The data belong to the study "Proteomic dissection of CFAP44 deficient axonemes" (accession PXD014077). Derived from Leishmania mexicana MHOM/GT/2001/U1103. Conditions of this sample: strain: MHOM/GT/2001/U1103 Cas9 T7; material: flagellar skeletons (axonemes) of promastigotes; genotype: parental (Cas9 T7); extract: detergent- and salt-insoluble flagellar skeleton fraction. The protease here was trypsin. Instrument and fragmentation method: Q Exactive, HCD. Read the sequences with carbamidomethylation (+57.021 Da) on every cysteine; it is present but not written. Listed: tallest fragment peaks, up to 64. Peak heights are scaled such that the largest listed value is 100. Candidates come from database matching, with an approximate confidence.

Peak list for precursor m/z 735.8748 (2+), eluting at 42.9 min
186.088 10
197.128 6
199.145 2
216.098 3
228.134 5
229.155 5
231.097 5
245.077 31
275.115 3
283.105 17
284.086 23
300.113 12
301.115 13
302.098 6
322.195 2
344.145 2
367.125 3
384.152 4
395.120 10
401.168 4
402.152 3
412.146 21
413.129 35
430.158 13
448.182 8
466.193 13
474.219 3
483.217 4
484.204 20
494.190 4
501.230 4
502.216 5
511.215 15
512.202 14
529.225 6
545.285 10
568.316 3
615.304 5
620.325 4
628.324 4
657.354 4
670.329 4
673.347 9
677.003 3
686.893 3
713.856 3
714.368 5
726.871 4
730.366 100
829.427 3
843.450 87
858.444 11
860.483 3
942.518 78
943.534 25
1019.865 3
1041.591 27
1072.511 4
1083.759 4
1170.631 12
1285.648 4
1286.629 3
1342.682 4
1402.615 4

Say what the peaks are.
730.366 -> y6, 843.450 -> y7, 942.518 -> y8, 413.129 -> b4-NH3, 245.077 -> int. DE, 1041.591 -> y9, 284.086 -> b3-NH3, 412.146 -> b4-H2O, 283.105 -> b3-H2O, 511.215 -> b5-H2O, 512.202 -> b5-NH3, 430.158 -> b4, 301.115 -> b3, 1170.631 -> y10, 545.285 -> y4, 186.088 -> b2, 673.347 -> y5, 529.225 -> b5, 302.098 -> int. GDE, 229.155 -> y2, 502.216 -> int. GQCR, 1285.648 -> y11, 726.871 -> parent-H2O^2+, 501.230 -> a5, 670.329 -> b12^2+, 1342.682 -> y12, 401.168 -> int. GDEV, 199.145 -> int. VV, 344.145 -> int. DEV

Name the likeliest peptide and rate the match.
QGDEVVIGQCRPL [high]

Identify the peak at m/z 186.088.
The ion observed at m/z 186.088 is b2. It represents the first 2 residues (QG), charge 1+.

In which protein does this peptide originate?
Putative 40S ribosomal protein S11 (LMXM_20_1650, E9AUU6), residues 102 to 114.